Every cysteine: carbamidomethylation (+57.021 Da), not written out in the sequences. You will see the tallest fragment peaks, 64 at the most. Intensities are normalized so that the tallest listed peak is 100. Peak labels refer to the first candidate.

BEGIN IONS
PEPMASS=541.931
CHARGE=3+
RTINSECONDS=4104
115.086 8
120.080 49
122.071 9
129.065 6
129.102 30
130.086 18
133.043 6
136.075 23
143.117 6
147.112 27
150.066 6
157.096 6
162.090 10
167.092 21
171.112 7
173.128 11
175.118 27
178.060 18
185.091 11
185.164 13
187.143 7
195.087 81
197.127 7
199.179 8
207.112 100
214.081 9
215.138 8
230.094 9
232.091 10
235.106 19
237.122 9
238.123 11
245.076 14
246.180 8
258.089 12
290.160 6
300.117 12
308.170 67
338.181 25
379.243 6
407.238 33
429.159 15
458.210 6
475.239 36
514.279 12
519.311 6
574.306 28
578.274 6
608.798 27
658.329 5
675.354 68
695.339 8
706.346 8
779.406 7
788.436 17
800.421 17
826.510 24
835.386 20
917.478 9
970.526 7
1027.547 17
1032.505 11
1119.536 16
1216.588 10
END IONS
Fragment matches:
- y1 +K, 147.11
- y2 +V, 246.18
- y3^2 +V, 173.13
- y5 +SS, 519.31
- y8 +GSH, 800.42
- y10 +GL, 970.53
- y11 +G, 1027.55
- y11^2, 514.28
- y15^2, 695.34
- b2 +SF, 235.11
- y1-H2O, 129.10
- y1-NH3, 130.09
- a2, 207.11
- int(SSG-H2O), 214.08
- int(SSG), 232.09
- F immonium, 120.08
Likeliest peptide: SFSSGMGGLGSHSSVVK (99%)
Calculated monoisotopic mass: 1622.7723 Da; From protein: DnaJ heat shock protein family (Hsp40) member B1b (dnajb1b, A0A671WZC5); Location: 149-165; Neutral mass: 1622.771 Da; Order taken from the database: S1-F2, S3-M6, G8-L9, G10-H12
Probable co-eluting peptide: GHLVPSDEITVHYR, charge 3, m/z 541.61; its peaks: y1 175.12, b2 195.09, b3 308.17, y2 338.18, b4 407.24, y3 475.24, y4 574.31, y5 675.35, b7 706.35, y6 788.44, b8 835.39, y7 917.48, y8 1032.51, y9 1119.54, y10 1216.59

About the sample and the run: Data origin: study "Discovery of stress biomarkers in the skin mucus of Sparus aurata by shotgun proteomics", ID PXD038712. Sample species: Sparus aurata. The sample: material: skin mucus; treatment: hypoxia. The protein sample was treated with trypsin for digestion. The instrument was Q Exactive.